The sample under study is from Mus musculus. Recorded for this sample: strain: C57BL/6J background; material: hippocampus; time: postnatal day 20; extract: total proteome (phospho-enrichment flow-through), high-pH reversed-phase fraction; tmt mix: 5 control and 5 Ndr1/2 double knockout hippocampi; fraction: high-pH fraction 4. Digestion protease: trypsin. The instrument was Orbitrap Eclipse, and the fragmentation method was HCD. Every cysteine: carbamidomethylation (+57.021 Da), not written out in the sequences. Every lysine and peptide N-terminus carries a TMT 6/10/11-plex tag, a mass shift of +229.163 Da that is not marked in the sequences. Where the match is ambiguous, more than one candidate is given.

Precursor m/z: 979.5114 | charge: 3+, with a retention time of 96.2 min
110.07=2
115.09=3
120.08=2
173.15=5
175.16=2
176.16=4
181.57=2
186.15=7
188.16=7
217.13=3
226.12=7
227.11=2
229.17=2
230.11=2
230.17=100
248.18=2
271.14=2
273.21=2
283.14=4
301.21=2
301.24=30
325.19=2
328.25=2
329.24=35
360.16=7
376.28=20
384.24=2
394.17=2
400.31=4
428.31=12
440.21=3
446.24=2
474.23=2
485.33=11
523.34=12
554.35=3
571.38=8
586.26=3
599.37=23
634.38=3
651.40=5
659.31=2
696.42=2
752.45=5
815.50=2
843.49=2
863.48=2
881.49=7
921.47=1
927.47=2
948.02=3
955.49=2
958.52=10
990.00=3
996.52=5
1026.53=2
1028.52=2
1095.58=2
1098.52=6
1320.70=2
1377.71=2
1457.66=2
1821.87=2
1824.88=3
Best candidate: VVGNPFDSRTEQGPQVDETQFK
Chance of being right: 99%
Elemental formula: C123[13C]8H204N32[15N]2O42 | Precursor mass error: +1.4 ppm | Measured neutral mass: 2935.512 Da | Stretches of unproven order: S8-Q12, P14-Q15
Matched peaks: 230.17 is intact tag | 329.24 is b1 | 301.24 is a1 | 599.37 is b4 | 376.28 is y1 | 428.31 is b2 | 523.34 is y2 | 485.33 is b3 | 958.52 is b7 | 571.38 is a4 | 360.16 is internal PFD | 881.49 is y5 | 226.12 is internal PQ | 651.40 is y3 | 996.52 is y6 | 752.45 is y4 | 400.31 is a2 | 283.14 is internal QGP | 634.38 is y3-NH3 | 440.21 is internal PQVD | 990.00 is y15(2+) | 474.23 is internal SRTE | 120.08 is F immonium | 1095.58 is y7 | 815.50 is a6 | 863.48 is y5-H2O | 843.49 is b6 | 271.14 is internal VGN | 1320.70 is y9 | 1028.52 is b17(2+) | 325.19 is internal PQV | 696.42 is b5 | 230.11 is internal TQ | 1377.71 is y10 | 921.47 is b15(2+)